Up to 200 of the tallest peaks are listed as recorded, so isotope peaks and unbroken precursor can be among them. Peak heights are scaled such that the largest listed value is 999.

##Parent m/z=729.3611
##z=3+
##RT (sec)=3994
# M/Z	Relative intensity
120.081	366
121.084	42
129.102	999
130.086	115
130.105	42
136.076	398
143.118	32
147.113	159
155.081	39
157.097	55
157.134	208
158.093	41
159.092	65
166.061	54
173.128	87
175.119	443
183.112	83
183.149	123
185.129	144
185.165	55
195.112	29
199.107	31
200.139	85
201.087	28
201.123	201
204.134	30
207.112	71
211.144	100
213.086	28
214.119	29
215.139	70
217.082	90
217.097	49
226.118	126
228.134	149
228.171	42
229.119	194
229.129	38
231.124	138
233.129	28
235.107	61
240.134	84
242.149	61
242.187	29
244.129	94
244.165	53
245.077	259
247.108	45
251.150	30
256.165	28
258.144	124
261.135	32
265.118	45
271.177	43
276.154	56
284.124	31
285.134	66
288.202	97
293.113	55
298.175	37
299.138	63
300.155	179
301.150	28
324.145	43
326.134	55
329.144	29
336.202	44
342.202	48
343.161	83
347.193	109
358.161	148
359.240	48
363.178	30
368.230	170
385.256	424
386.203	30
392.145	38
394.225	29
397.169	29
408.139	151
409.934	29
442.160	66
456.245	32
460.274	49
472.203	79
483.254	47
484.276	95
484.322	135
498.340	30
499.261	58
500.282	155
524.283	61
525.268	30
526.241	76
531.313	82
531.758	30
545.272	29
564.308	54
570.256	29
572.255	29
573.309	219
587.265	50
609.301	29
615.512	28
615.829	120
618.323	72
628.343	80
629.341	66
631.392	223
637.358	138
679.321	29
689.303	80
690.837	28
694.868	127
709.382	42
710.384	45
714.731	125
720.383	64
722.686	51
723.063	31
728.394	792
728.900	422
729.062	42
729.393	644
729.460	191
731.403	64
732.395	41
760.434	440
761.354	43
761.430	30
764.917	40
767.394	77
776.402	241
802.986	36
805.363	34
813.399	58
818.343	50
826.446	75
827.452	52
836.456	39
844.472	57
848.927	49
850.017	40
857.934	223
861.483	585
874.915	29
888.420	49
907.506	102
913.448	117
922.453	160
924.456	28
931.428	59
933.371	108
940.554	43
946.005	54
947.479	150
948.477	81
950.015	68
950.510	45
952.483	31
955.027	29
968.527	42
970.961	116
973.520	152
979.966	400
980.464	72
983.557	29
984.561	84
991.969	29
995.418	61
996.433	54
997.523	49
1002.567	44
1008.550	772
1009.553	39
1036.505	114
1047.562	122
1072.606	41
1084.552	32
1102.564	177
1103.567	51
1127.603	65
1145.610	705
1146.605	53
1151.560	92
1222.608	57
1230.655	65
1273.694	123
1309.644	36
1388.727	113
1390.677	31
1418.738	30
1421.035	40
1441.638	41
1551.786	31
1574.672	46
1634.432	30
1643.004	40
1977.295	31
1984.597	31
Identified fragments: [(175.119, "y1"), (288.202, "y2"), (385.256, "y3"), (484.322, "y4"), (631.392, "y5"), (760.434, "y6"), (861.483, "y7"), (1008.550, "y8"), (1145.610, "y9"), (573.309, "y9++"), (1273.694, "y10"), (637.358, "y10++"), (1388.727, "y11"), (694.868, "y11++"), (1551.786, "y12"), (776.402, "y12++"), (857.934, "y13++"), (922.453, "y14++"), (979.966, "y15++"), (1036.505, "y16++"), (228.134, "b2"), (343.161, "b3"), (472.203, "b4"), (158.093, "y1-NH3"), (271.177, "y2-NH3"), (368.230, "y3-NH3"), (1127.603, "y9-H2O"), (564.308, "y9-H2O++"), (767.394, "y12-H2O++"), (848.927, "y13-H2O++"), (913.448, "y14-H2O++"), (970.961, "y15-H2O++"), (200.139, "a2"), (183.149, "internal PL-CO"), (201.123, "internal LD-CO"), (211.144, "internal PL"), (217.082, "internal DE-CO"), (229.119, "internal LD"), (244.129, "internal DK"), (245.077, "internal DE"), (265.118, "internal EY-CO"), (285.134, "internal HF"), (293.113, "internal EY"), (358.161, "internal LDE"), (408.139, "internal DEY"), (442.160, "internal YYD"), (570.256, "internal YYDK"), (120.081, "Imm-F"), (136.076, "Imm-Y"), (121.084, "Imm-F M+1"), (980.464, "y15++ M+1"), (1009.553, "y8 M+1"), (1146.605, "y9 M+1")]
Top hit: (carb)-ALDEYYDKHFTEFVPLR
How sure: very strong
Calculated mass: 2185.0480 Da
Mass error: +6.1 ppm
Intensity explained: 46%
Protein's organism: Homo sapiens
Residues whose order the peaks leave open: none

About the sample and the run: The origin of the sample is Homo sapiens. Experimental condition: clinical group: histologically normal; time: adult; material: natural killer cells; extract: basic reversed-phase peptide fractionation; method: basic reversed-phase fractionation, LTQ Orbitrap Elite; fraction: 16. Digestion was done with trypsin. The fragmentation method was HCD.